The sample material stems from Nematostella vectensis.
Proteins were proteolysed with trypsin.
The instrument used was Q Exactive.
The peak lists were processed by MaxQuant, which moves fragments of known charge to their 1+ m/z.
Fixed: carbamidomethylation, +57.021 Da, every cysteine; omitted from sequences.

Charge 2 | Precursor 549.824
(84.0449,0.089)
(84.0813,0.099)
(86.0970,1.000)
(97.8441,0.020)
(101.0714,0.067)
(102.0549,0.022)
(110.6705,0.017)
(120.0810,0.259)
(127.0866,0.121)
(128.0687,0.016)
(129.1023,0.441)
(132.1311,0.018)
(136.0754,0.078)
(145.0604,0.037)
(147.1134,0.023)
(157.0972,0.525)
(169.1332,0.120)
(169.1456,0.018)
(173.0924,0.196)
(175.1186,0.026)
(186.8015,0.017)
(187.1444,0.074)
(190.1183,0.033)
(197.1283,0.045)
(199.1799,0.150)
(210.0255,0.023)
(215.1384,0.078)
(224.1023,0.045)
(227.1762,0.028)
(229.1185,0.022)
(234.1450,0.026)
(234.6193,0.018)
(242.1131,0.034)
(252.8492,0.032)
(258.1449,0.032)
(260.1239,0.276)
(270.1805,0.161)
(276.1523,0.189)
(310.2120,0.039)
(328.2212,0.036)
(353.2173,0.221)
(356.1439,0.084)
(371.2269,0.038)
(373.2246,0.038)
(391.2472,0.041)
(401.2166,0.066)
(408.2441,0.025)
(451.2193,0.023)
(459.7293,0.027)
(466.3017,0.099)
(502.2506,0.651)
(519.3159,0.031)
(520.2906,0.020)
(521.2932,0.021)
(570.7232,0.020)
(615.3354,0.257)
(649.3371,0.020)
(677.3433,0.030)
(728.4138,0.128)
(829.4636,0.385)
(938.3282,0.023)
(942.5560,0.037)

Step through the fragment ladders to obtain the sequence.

The uncharged mass of the precursor at m/z 549.824 (2+) is 1097.633 Da.

y ions read from the C-terminal end; the starting point is water plus a proton (19.018):
y1 147.1134: +128.0956 = K
y2 276.1523: +129.0389 = E
y4 502.2506: +226.0983 = a gap that may be E + P (this step gives no order)
y5 615.3354: +113.0848 = L/I
y6 728.4138: +113.0784 = L/I
y7 829.4636: +101.0498 = T
y8 942.5560: +113.0924 = L/I
From the last y ion to the whole peptide (MH+): 156.08 = a gap that may be R, or G + V (this step gives no order)

b ions read from the N-terminal end; the starting point is a proton (1.007):
b? 157.0972: +156.0899 = a gap that may be R, or G + V (this step gives no order)
b? 270.1805: +113.0833 = L/I
b? 371.2269: +101.0464 = T

From these steps alone: [156.0899]LTLL[226.0983]EK. Any L could be I.

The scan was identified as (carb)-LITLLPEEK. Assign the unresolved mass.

156.0899 Da is (carb)-L, whose residues add up to 156.090.
226.0983 Da is PE, whose residues add up to 226.095.
Calculated mass 1097.633 Da; observed 1097.633 Da.

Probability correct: 90%
Assigned peaks: 86.10 -> immonium L/I; 502.25 -> y4; 157.10 -> b1; 129.10 -> a1; 829.46 -> y7; 615.34 -> y5; 353.22 -> b3-18; 276.15 -> y2; 270.18 -> b2; 199.18 -> int LL-28; 728.41 -> y6; 466.30 -> b4-18; 84.08 -> immonium K-17; 84.04 -> immonium E-18; 356.14 -> int PEE; 215.14 -> int IT; 187.14 -> int IT-28; 197.13 -> int IT-18; 310.21 -> int ITL-18; 371.23 -> b3; 942.56 -> y8; 328.22 -> int ITL; 258.14 -> y2-18; 227.18 -> int LL; 147.11 -> y1; 102.05 -> immonium E